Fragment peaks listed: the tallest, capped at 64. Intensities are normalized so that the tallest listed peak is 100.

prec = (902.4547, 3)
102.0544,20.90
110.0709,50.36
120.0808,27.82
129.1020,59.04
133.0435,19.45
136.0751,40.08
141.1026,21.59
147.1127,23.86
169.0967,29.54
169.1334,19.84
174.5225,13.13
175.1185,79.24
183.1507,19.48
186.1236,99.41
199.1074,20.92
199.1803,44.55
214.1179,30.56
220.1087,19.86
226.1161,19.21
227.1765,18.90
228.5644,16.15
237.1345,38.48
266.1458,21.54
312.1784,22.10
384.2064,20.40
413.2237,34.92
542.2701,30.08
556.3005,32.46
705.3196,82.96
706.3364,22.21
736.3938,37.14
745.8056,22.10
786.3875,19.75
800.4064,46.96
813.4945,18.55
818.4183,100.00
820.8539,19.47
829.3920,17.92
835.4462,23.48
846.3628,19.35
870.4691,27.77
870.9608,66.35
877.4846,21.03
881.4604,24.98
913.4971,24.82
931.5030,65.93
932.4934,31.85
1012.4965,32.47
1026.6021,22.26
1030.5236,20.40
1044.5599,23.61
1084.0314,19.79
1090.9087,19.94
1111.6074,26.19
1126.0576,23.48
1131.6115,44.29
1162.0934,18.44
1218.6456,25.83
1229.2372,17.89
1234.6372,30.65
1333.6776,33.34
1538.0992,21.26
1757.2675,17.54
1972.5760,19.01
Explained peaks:
102.0544 imm E
110.0709 imm H
133.0435 imm C(cam)
136.0751 imm Y
175.1185 y(1)
186.1236 a(2)
199.1803 int LI-28
214.1179 b(2)
227.1765 int LI
312.1784 y(2)
413.2237 y(3)
542.2701 y(4)
705.3196 y(5)
800.4064 b(7)
818.4183 y(6)
913.4971 b(8)
931.5030 y(7)
1026.6021 b(9)
1131.6115 y(9)
1218.6456 y(10)
1333.6776 y(11)
Proposed sequence: NVTEDKLILGC[Carbamidomethyl]EDSSLILYETHR
Confidence: 99%
Mods: carbamidomethylation on C11
Theoretical neutral mass: 2704.3378 Da
Share of listed intensity explained: 47%
Backbone bonds with an ion: 14 of 22
Residues whose order the peaks leave open: N1-V2, T3-L7, G10-E12, S15-L16

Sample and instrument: Sample conditions: run type: standard. Frag. method: HCD. Source: synthetic peptides.